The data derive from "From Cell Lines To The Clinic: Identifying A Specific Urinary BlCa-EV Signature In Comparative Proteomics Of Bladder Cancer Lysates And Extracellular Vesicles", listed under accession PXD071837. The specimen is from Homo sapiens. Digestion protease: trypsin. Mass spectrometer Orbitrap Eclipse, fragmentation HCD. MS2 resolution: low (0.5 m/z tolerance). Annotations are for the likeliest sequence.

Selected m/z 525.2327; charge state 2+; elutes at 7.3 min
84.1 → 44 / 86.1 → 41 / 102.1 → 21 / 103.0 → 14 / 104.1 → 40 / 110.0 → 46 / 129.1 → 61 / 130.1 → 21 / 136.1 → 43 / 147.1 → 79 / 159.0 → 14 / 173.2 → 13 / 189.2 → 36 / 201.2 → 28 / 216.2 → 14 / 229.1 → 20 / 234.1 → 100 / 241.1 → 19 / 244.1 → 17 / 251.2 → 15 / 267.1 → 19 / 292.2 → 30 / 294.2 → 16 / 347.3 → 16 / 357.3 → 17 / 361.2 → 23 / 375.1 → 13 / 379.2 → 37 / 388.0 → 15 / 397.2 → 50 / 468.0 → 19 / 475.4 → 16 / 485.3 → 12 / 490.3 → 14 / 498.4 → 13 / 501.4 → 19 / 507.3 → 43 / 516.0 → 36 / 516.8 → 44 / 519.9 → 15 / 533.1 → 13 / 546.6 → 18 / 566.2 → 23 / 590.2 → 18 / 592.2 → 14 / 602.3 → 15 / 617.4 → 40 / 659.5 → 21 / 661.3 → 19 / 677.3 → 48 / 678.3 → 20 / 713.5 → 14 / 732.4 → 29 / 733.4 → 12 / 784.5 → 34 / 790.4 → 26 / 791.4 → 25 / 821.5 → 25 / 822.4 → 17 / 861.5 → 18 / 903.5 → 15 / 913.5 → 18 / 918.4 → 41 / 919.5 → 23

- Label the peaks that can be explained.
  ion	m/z
y1 +K	147.1
y3 +AE	347.3
y4 +Q	475.4
y6 +AA	617.4
y7 +D	732.4
y8 +E	861.5
y9 +G	918.4
b2 +MG	189.2
b9	903.5
y1-H2O	129.1
p-H2O^2	516.0
y7+i	733.4
y9+i	919.5

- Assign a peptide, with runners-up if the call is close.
  MGEDAAQAEK
Match confidence: firm, 99%

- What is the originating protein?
  Caveolae-associated protein 2 (CAVIN2, O95810), residues 1 to 10.

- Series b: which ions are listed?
  b2 and b9.

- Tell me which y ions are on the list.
  y1, y3, y4, y6, y7, y8 and y9.

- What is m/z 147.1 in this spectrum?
  The ion observed at m/z 147.1 is y1. It represents the last residue (K), charge 1+.